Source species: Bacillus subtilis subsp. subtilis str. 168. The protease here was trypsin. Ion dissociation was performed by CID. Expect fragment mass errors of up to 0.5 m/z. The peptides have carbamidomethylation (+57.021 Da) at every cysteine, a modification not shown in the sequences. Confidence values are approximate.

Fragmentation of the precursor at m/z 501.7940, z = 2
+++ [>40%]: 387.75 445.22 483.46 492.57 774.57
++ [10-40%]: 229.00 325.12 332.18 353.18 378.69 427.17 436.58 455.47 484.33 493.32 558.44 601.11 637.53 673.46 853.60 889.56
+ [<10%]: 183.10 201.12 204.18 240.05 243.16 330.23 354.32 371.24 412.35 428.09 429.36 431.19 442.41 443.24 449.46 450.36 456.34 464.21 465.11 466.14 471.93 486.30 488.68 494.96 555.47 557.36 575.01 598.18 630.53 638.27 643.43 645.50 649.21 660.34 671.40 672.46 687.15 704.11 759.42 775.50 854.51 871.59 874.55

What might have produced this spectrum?
IDTDLLKGK [almost certain]

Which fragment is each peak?
201.12	a2
204.18	y2
229.00	b2
330.23	b3
332.18	y3
387.75	y7^2+
427.17	b4-H2O
428.09	b4-H2O isotope
445.22	y4 or b4
492.57	p-H2O^2+
558.44	y5
643.43	a6
671.40	b6
673.46	y6
774.57	y7
775.50	y7 isotope
871.59	y8-H2O
889.56	y8